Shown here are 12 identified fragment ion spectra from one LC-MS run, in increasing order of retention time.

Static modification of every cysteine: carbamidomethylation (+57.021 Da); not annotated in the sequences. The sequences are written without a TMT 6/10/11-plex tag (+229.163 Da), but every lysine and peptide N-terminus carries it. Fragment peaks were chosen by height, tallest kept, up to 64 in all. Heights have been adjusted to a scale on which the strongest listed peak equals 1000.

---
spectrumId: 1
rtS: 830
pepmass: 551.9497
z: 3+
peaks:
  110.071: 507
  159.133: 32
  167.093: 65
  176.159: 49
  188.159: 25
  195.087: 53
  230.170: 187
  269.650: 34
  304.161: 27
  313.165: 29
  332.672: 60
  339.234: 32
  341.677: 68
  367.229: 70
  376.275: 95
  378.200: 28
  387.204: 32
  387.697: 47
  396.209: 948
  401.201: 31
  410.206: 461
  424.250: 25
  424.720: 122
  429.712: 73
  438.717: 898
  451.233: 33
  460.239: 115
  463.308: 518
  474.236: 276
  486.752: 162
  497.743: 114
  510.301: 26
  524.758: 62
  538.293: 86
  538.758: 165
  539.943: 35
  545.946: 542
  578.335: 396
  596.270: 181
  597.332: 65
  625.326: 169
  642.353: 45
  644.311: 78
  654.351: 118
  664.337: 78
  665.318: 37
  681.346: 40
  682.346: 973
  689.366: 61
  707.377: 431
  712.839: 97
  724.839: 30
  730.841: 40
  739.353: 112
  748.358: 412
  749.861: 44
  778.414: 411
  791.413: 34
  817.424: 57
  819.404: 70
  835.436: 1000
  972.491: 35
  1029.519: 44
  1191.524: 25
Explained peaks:
mz,ion
376.275,y1 +K
463.308,y2 +S
578.335,y3 +D
707.377,y4 +E
778.414,y5 +A
835.436,y6 +G
972.491,y7 +H
486.752,y7++
1029.519,y8 +G
644.311,y11++ +GNS
367.229,b1 +H
424.250,b2 +G
538.293,b3 +N
269.650,b3++
625.326,b4 +S
313.165,b4++
682.346,b5 +G
341.677,b5++
819.404,b6 +H
410.206,b6++
438.717,b7++ +G
474.236,b8++ +A
538.758,b9++ +E
1191.524,b10 +D
596.270,b10++
689.366,y4-H2O
817.424,y6-H2O
304.161,b4-H2O++
664.337,b5-H2O
665.318,b5-NH3
332.672,b5-H2O++
401.201,b6-H2O++
429.712,b7-H2O++
339.234,a1
510.301,a3
597.332,a4
654.351,a5
791.413,a6
545.946,prec-H2O+++
167.093,internal GH-CO
195.087,internal GH
110.071,H immonium
230.170,whole tag
Shortlist:
1. HGNSGHGAEDSK: 99%

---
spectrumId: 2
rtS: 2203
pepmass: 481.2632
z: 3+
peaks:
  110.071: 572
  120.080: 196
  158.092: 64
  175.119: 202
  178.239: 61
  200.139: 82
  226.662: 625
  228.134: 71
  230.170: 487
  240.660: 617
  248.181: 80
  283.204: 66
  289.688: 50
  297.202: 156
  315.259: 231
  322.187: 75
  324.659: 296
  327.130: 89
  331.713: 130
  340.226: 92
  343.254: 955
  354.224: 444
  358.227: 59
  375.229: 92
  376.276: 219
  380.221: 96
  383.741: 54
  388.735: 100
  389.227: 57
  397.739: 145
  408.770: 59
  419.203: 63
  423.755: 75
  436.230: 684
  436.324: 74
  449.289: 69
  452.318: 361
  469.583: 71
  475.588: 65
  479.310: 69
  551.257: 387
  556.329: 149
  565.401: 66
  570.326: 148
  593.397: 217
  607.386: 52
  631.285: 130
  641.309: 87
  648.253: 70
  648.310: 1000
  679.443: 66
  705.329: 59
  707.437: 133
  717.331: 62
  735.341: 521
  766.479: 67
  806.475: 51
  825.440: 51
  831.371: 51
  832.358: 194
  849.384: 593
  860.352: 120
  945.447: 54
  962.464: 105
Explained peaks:
mz,ion
175.119,y1 +R
322.187,y2 +F
436.230,y3 +N
551.257,y4 +D
648.310,y5 +P
324.659,y5++
735.341,y6 +S
849.384,y7 +N
962.464,y8 +L
343.254,b1 +L
240.660,b2++ +H
593.397,b3 +L
297.202,b3++
707.437,b4 +N
354.224,b4++
397.739,b5++ +S
158.092,y1-NH3
419.203,y3-NH3
631.285,y5-NH3
717.331,y6-H2O
831.371,y7-H2O
832.358,y7-NH3
945.447,y8-NH3
388.735,b5-H2O++
389.227,b5-NH3++
315.259,a1
452.318,a2
565.401,a3
679.443,a4
475.588,prec-NH3+++
200.139,internal LN-CO
228.134,internal LN
327.130,internal PDN
110.071,H immonium
120.080,F immonium
230.170,whole tag
Shortlist:
1. LHLNSPDNFR: 99%

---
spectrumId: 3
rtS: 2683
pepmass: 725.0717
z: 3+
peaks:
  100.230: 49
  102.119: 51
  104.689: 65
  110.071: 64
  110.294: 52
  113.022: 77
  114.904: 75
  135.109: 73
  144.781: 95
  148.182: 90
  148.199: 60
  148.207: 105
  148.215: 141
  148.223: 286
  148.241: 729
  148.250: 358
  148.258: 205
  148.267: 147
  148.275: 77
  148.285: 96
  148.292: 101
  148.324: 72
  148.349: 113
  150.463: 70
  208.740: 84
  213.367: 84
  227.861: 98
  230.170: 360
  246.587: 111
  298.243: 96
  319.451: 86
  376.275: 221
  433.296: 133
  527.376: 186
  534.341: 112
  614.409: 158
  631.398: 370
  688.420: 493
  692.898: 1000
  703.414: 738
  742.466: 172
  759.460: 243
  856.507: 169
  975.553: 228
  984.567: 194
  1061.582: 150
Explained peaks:
mz,ion
376.275,y1 +K
433.296,y2 +G
534.341,y3 +T
631.398,y4 +P
688.420,y5 +G
759.460,y6 +A
1061.582,y10
527.376,b3 +LAL
614.409,b4 +S
742.466,b5 +Q
856.507,b6 +N
984.567,b7 +Q
230.170,whole tag
Shortlist:
1. LALSQNQQSSGAAGPTGK: 99%

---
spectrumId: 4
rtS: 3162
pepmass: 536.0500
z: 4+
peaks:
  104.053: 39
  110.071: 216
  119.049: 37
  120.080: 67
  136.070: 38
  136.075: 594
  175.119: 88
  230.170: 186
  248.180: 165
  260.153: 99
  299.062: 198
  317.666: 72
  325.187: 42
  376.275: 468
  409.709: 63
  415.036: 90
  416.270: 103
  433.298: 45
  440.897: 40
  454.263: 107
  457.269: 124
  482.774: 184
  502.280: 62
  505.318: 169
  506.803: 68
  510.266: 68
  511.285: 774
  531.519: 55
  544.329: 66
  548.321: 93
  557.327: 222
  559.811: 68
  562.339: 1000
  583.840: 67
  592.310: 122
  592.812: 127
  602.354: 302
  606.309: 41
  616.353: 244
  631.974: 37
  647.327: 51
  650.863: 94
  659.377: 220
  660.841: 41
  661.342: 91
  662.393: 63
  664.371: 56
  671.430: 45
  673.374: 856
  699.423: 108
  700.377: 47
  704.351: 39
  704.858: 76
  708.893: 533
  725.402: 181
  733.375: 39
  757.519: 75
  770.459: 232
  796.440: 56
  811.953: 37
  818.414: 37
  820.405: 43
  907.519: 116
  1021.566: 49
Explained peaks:
mz,ion
376.275,y1 +K
505.318,y2 +E
562.339,y3 +G
725.402,y4 +Y
796.440,y5 +A
416.270,b2 +SV
699.423,b5 +PSV
770.459,b6 +A
907.519,b7 +H
454.263,b7++
482.774,b8++ +G
1021.566,b9 +G
511.285,b9++
559.811,b10++ +P
616.353,b11++ +L
673.374,b12++ +N
708.893,b13++ +A
544.329,y3-H2O
502.280,b9-H2O++
664.371,b12-H2O++
700.377,b13-NH3++
671.430,a5
325.187,internal PLN
110.071,H immonium
136.075,Y immonium
230.170,whole tag
Shortlist:
1. SVPSVAHGGPLNAYGEK: 99%

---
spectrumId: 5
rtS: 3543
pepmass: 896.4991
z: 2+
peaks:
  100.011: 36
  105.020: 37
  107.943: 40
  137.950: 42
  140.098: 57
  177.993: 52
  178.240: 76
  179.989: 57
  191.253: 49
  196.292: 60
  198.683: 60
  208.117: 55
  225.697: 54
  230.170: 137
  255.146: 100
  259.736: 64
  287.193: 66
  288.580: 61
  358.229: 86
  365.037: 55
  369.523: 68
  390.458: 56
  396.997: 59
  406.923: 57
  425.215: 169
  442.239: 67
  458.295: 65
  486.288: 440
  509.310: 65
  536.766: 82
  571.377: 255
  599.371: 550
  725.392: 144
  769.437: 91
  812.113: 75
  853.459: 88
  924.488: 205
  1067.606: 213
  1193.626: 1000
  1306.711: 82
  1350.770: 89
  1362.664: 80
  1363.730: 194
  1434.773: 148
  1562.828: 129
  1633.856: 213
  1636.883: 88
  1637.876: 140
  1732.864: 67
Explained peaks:
mz,ion
1193.626,y8
1306.711,y9 +L
1434.773,y10 +Q
358.229,b1 +Q
486.288,b2 +Q
599.371,b3 +L
458.295,a2
571.377,a3
230.170,whole tag
Shortlist:
1. QQLQSGRQCTK: 90%

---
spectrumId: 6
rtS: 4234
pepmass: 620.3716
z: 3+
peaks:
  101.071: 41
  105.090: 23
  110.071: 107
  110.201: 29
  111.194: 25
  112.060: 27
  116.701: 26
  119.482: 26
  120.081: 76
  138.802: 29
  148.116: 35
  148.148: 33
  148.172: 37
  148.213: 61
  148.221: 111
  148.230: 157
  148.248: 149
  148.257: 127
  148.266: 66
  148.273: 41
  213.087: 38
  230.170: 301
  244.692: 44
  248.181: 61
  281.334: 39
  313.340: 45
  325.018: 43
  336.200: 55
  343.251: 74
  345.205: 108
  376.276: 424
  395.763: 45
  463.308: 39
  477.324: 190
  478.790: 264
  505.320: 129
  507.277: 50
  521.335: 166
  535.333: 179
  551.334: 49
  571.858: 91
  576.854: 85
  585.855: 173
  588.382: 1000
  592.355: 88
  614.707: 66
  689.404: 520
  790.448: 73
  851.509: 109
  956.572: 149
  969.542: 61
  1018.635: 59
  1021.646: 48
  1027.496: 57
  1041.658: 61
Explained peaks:
mz,ion
376.276,y1 +K
477.324,y2 +T
592.355,y3 +D
689.404,y4 +P
345.205,y4++
790.448,y5 +T
956.572,b6
478.790,b6++
535.333,b7++ +L
585.855,b8++ +T
336.200,y4-H2O++
576.854,b8-H2O++
230.170,whole tag
Shortlist:
1. RITLENLTPDTK: 99%

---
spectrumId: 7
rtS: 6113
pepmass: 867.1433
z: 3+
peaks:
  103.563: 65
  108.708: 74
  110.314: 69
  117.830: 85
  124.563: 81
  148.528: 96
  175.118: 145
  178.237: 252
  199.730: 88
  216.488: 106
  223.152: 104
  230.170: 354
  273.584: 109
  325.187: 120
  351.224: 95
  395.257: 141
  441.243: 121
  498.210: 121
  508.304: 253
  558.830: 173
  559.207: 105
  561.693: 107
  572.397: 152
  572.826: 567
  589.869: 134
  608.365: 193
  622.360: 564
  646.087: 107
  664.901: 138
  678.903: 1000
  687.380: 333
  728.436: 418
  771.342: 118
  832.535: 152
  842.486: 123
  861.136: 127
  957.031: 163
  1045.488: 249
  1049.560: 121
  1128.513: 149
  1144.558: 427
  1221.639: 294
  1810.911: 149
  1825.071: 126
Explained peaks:
mz,ion
175.118,y1 +R
687.380,y6
1045.488,y9 +END
1144.558,y10 +V
1810.911,y16
395.257,b3++ +MAK
508.304,b5++ +PE
572.826,b6++ +E
622.360,b7++ +V
678.903,b8++ +L
728.436,b9++ +V
842.486,b11++ +VE
957.031,b13++ +ND
1049.560,b15++ +QG
861.136,prec-H2O+++
230.170,whole tag
Shortlist:
1. MAKPEEVLVVENDQGEVVR: 99%

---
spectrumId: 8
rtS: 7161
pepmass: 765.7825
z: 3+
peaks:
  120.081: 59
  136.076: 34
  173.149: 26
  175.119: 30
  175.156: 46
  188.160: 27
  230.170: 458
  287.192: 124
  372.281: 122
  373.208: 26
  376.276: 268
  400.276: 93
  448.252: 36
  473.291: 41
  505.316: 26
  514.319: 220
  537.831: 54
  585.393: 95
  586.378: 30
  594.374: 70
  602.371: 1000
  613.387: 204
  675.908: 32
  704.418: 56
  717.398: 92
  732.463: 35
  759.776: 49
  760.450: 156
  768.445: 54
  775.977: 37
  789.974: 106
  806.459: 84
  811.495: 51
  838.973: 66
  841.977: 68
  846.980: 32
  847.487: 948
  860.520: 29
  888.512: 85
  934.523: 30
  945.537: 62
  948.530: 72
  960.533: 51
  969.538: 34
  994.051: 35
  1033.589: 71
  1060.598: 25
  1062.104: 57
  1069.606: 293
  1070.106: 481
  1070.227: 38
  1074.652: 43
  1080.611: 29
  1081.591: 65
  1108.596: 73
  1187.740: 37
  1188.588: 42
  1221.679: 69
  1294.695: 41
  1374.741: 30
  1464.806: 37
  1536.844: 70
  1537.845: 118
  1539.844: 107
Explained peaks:
mz,ion
376.276,y1 +K
505.316,y2 +E
602.371,y3 +P
717.398,y4 +D
1074.652,y5 +K
537.831,y5++
1187.740,y6 +L
594.374,y6++
675.908,y7++ +Y
704.418,y8++ +G
768.445,y9++ +Q
841.977,y10++ +F
948.530,y12++ +NV
287.192,b1 +G
400.276,b2 +I
514.319,b3 +N
613.387,b4 +V
760.450,b5 +F
888.512,b6 +Q
945.537,b7 +G
1108.596,b8 +Y
1221.679,b9 +L
789.974,b10++ +K
847.487,b11++ +D
960.533,b13++ +PE
838.973,b11-NH3++
372.281,a2
585.393,a4
732.463,a5
860.520,a6
759.776,prec-H2O+++
473.291,internal KD
586.378,internal LKD
120.081,F immonium
136.076,Y immonium
230.170,whole tag
Shortlist:
1. GINVFQGYLKDPEK: 99%

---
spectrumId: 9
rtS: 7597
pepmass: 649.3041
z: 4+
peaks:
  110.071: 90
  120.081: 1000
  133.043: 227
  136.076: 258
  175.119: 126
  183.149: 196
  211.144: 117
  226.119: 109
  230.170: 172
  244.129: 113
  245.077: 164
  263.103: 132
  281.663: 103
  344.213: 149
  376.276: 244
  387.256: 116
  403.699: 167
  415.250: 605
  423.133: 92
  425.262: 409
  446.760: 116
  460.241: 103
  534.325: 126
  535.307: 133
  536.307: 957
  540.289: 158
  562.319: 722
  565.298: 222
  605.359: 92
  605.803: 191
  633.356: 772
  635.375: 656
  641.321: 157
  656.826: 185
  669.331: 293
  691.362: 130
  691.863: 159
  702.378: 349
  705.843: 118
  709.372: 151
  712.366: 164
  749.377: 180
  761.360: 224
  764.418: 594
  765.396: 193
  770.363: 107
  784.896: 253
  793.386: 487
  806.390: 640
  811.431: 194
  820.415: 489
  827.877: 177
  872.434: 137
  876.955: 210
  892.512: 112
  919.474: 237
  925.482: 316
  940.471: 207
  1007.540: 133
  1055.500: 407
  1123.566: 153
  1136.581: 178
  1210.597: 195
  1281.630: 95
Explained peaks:
mz,ion
175.119,y1 +R
425.262,y3 +HL
540.289,y4 +D
669.331,y5 +E
806.390,y6 +H
403.699,y6++
919.474,y7 +I
460.241,y7++
1123.566,y9 +GF
1210.597,y10 +S
605.803,y10++
1281.630,y11 +A
641.321,y11++
705.843,y12++ +E
770.363,y13++ +E
827.877,y14++ +D
344.213,b1 +N
415.250,b2 +A
562.319,b3 +F
633.356,b4 +A
793.386,b5 +C
761.360,y13-H2O++
387.256,a2
534.325,a3
605.359,a4
765.396,a5
245.077,internal DE
263.103,internal FD
423.133,internal CFD
110.071,H immonium
120.081,F immonium
133.043,C(cam) immonium
230.170,whole tag
Shortlist:
1. NAFACFDEEASGFIHEDHLR: 99%

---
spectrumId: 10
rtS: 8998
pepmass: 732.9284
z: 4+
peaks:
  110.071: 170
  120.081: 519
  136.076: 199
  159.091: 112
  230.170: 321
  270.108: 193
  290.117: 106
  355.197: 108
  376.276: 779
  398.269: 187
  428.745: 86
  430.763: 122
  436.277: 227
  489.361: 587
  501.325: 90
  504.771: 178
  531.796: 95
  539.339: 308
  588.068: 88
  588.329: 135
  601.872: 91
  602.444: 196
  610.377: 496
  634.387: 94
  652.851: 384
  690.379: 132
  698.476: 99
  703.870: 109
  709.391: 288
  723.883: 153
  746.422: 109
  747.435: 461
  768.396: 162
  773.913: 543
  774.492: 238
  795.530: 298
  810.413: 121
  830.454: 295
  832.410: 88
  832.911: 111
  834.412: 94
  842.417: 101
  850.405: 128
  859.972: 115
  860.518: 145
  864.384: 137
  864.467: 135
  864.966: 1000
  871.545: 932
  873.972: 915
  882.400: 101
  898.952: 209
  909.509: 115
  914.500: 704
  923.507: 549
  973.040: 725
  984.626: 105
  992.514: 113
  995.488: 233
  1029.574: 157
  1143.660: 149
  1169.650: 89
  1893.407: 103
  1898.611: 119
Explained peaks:
mz,ion
376.276,y1 +K
489.361,y2 +I
602.444,y3 +I
774.492,y5 +GD
871.545,y6 +P
436.277,y6++
984.626,y7 +L
832.410,b5
652.851,b7++ +KD
709.391,b8++ +I
773.913,b9++ +E
830.454,b10++ +L
873.972,b11++ +S
923.507,b12++ +V
973.040,b13++ +V
1029.574,b14++ +L
864.966,b11-H2O++
914.500,b12-H2O++
270.108,internal PGD
230.170,whole tag
Shortlist:
1. ENMIDKDIELSVVLPGDIIK: 99%

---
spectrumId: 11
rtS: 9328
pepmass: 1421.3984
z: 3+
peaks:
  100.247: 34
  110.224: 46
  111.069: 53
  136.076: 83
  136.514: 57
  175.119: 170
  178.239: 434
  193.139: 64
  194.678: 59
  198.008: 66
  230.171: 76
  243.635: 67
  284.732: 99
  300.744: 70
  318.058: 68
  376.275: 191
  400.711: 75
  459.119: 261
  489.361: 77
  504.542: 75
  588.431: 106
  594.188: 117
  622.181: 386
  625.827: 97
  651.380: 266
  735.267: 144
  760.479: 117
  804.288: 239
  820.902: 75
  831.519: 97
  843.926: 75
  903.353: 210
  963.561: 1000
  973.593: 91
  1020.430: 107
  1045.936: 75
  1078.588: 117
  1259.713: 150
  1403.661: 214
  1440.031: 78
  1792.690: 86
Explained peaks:
mz,ion
376.275,y1 +K
489.361,y2 +I
588.431,y3 +V
760.479,y5 +GD
831.519,y6 +A
973.593,y8 +AA
1259.713,y11 +SQA
651.380,b4
843.926,b14++
625.827,b10-NH3++
136.076,Y immonium
230.171,whole tag
Shortlist:
1. GVHQPFDVSAFNASYSDSGLFGIYTISQAAAAGDVIK: 90%

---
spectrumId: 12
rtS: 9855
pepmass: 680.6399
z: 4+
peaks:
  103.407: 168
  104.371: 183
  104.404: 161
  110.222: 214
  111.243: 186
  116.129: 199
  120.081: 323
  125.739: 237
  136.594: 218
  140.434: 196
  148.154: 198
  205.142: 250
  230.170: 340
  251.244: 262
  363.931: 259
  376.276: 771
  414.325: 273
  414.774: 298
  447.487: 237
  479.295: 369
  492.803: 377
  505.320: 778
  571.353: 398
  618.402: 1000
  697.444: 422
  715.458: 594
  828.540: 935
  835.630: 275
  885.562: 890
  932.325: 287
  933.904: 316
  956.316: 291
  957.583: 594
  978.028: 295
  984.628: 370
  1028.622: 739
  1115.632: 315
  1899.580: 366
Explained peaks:
mz,ion
376.276,y1 +K
505.320,y2 +E
618.402,y3 +I
414.774,y5++ +PI
885.562,y6 +G
984.628,y7 +V
715.458,b5
828.540,b6 +L
957.583,b7 +E
1028.622,b8 +A
697.444,b5-H2O
414.325,a2
120.081,F immonium
230.170,whole tag
Shortlist:
1. LVVSSLEALESCFAVGPIIEK: 99%

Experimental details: In terms of species, the sample is from Felis catus. Tissue bead-beaten in RIPA, spiked with beta-lactoglobulin, reduced, alkylated, acetone precipitated, trypsin/Lys-C digested, TMT 6-plex labelled, pooled, RP and SCX cleaned; nanoLC-MS/MS on Orbitrap Fusion Lumos, three injections per TMT set. Proteins were proteolysed with trypsin. The spectra were recorded on Orbitrap Fusion Lumos.